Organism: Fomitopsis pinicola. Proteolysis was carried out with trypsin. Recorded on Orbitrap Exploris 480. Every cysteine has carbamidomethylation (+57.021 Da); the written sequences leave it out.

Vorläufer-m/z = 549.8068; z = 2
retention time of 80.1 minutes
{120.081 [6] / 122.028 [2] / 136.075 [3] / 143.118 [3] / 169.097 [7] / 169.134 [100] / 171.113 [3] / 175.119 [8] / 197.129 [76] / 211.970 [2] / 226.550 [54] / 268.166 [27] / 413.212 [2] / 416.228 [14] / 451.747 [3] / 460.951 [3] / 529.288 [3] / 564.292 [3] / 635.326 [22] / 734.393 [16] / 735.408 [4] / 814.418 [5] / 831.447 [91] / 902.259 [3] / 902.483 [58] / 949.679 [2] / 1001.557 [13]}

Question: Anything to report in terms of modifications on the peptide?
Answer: No, none to report.

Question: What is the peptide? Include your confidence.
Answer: PVAPVANFQR, 99%

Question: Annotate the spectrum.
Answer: y1 at 175.119; y4 at 564.292; y5 at 635.326; y6 at 734.393; y7 at 831.447; y7^2 at 416.228; y8 at 902.483; y8^2 at 451.747; y9 at 1001.557; b2 at 197.129; b3 at 268.166; y7-NH3 at 814.418; a2 at 169.134; internal-VA-CO at 143.118; internal-AP at 169.097; internal-VA at 171.113; Imm-F at 120.081

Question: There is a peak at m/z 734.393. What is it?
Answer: The peak at m/z 734.393 is y6: the last 6 residues (VANFQR), charge 1+.